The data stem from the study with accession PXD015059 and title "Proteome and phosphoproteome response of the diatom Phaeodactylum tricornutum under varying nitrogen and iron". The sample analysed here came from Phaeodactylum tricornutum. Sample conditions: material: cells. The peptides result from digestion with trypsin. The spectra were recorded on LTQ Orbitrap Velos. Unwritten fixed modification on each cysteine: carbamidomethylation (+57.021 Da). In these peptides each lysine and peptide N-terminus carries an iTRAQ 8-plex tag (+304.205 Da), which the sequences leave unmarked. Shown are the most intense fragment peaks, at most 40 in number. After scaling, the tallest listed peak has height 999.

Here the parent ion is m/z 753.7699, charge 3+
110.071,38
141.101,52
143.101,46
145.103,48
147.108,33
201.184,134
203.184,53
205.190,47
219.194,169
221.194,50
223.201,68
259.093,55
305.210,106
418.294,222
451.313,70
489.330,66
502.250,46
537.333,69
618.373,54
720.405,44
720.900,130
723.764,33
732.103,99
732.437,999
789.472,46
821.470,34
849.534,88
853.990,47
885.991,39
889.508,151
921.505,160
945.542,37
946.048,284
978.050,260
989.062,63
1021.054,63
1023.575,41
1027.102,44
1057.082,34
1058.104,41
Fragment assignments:
451.313  y1 +K
849.534  y5
821.470  y12^2
885.991  y13^2 +Q[Deamidated]
921.505  y14^2 +A
418.294  b1 +I
489.330  b2 +A
618.373  b3 +Q[Deamidated]
853.990  y13-CH4SO^2
889.508  y14-CH4SO^2
732.437  precursor-CH4SO^3
305.210  cleaved tag
Call: IAQ[Deamidated]TAGM[Oxidation]FIRPLSTK
Reliability: weak, 55%
Other candidates: IAQTAGM[Oxidation]FIRPLSTK isolated at M+1 - very weak, 5%
Observed mass: 2258.288 Da